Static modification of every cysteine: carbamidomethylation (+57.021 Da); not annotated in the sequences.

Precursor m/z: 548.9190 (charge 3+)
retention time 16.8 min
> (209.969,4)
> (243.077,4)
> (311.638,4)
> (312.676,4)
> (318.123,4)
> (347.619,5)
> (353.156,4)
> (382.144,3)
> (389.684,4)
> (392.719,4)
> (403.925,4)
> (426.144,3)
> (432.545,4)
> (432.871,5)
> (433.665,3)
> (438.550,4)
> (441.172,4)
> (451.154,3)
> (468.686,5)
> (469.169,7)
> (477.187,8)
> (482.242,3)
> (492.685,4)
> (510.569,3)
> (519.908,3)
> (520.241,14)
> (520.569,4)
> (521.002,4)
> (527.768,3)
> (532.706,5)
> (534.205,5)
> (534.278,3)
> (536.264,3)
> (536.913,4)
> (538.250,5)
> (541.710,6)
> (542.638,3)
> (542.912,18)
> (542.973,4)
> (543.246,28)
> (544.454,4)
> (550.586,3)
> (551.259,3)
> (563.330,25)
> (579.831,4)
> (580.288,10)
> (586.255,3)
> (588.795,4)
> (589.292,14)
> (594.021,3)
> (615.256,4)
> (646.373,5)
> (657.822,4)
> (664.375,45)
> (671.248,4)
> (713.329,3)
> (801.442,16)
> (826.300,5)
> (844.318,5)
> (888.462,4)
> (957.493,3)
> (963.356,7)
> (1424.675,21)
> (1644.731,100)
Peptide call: SDEHSNSSHTFQLR (very likely)
Precursor mass error: +3.9 ppm
Backbone bonds with an ion: 8 of 13
Protein match: Signal transducer regulating beta-lactamase production, contains metallopeptidase domain (SAMN05444388_104375, A0A1M5N0E9)
Position in protein: 345-358
Observed mass: 1643.735 Da
Peak annotations: prec at 1644.731; y5 at 664.375; prec-NH3^3 at 543.246; y4 at 563.330; y12-H2O at 1424.675; prec-H2O^3 at 542.912; y6 at 801.442; y10-NH3^2 at 580.288; b9-H2O at 963.356; b4 at 469.169; b10^2 at 541.710; b8 at 844.318; b8-H2O at 826.300; b10-H2O^2 at 532.706; y5-H2O at 646.373; a4 at 441.172; y10^2 at 588.795; y7 at 888.462; b11^2 at 615.256; y11^3 at 438.550; y12-NH3^2 at 713.329; y9-H2O^2 at 536.264; b4-H2O at 451.154; y8-H2O at 957.493; y13^3 at 519.908

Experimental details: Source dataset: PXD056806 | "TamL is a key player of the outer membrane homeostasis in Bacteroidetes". Species: Flavobacterium johnsoniae. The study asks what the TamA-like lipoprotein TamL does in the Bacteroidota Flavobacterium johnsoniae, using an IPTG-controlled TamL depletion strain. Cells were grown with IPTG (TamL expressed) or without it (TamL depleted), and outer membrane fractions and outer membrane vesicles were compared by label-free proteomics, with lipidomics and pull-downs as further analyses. Recorded for this sample: medium: CYE medium. The digestion used trypsin. Measured on timsTOF Pro.